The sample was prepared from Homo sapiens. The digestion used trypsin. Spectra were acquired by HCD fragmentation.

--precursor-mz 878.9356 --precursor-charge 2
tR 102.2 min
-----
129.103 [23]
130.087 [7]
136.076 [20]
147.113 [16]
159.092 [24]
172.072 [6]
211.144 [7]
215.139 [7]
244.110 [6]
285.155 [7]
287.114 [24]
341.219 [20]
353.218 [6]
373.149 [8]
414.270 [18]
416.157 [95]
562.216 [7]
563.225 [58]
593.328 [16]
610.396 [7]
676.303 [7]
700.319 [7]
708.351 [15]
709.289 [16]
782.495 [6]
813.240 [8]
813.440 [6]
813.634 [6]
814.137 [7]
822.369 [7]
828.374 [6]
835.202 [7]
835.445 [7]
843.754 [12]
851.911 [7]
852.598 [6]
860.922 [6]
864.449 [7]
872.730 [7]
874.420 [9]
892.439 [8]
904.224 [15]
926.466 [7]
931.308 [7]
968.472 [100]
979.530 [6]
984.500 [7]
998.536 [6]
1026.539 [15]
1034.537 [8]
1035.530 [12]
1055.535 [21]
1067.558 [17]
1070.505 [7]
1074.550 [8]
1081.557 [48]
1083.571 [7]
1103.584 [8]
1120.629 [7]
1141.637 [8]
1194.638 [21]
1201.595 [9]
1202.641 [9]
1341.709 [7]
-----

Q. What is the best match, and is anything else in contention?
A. (+43.01)-GWEFILPYDGEFIK
Estimated probability: 99%

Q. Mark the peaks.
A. y1-H2O 129.103 | y1-NH3 130.087 | immonium Y 136.076 | y1 147.113 | immonium W 159.092 | internal LP 211.144 | b2 287.114 | b3 416.157 | internal PYDGE 562.216 | b4 563.225 | y5 593.328 | b5 676.303 | y6 708.351 | y8 968.472 | y9 1081.557 | y10 1194.638 | y11 1341.709